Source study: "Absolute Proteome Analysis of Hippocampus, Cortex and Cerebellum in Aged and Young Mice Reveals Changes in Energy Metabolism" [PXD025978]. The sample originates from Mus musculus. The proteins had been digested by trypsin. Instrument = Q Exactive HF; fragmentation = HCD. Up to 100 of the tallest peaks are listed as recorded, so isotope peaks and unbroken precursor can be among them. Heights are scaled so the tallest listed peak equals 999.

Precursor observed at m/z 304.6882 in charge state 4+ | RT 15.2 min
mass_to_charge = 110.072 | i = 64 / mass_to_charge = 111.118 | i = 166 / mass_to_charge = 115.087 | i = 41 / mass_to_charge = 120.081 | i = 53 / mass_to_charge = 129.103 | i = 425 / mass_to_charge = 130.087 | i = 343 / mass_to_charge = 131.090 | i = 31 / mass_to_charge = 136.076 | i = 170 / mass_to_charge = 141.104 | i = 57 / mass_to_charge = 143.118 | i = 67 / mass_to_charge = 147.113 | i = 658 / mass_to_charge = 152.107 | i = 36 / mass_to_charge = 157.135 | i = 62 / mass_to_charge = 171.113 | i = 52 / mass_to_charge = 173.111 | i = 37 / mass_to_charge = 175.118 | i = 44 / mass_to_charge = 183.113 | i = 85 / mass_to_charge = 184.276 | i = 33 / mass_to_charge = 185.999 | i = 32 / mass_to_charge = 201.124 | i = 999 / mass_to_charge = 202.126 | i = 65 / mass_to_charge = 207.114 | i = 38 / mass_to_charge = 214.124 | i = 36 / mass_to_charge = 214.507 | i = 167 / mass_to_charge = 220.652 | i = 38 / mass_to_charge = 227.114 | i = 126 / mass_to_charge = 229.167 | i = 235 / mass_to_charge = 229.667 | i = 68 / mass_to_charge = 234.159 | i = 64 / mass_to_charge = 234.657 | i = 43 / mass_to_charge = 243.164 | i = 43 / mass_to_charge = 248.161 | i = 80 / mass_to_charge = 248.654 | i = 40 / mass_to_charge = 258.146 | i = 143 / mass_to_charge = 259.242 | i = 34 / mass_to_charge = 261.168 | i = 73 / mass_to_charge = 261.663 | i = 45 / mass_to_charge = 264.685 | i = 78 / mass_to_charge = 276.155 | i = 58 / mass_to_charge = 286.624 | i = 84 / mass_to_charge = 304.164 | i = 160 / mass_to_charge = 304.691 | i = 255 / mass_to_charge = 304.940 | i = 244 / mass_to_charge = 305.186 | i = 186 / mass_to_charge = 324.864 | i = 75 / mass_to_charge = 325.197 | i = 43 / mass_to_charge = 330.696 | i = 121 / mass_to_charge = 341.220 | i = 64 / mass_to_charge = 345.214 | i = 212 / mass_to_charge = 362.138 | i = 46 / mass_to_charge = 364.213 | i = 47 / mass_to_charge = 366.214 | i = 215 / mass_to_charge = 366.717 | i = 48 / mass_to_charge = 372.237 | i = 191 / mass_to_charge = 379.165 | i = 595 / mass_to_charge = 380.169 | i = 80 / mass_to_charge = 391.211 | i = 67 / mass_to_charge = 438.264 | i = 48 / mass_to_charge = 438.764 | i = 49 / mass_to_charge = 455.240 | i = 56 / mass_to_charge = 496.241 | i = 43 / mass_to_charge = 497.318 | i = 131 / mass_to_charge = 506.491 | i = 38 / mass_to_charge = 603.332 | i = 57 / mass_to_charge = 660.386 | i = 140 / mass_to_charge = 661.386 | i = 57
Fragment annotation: 147.113 = y1, 341.220 = y3, 171.113 = y3 2+, 497.318 = y4, 660.386 = y5, 330.696 = y5 2+, 366.214 = y6 2+, 372.237 = b3, 243.164 = b4 2+, 438.264 = b7 2+, 324.864 = b8 3+, 129.103 = y1-H2O, 130.087 = y1-NH3, 227.114 = b2-NH3, 234.159 = b4-H2O 2+, 304.691 = parent 4+, 391.211 = int. AYR, 136.076 = immonium Y, 131.090 = y1-NH3 13C, 304.940 = parent 4+ 13C, 325.197 = b8 3+ 13C, 366.717 = y6 2+ 13C, 438.764 = b7 2+ 13C, 661.386 = y5 13C
Best match: SRKLAYRPPK, probability 99%
Mods: none | Bond coverage: 7 of 9 | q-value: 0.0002 | Protein: Cytochrome c1, heme protein, mitochondrial (Cyc1, Q9D0M3) | Residues the ladder does not order: S1-K3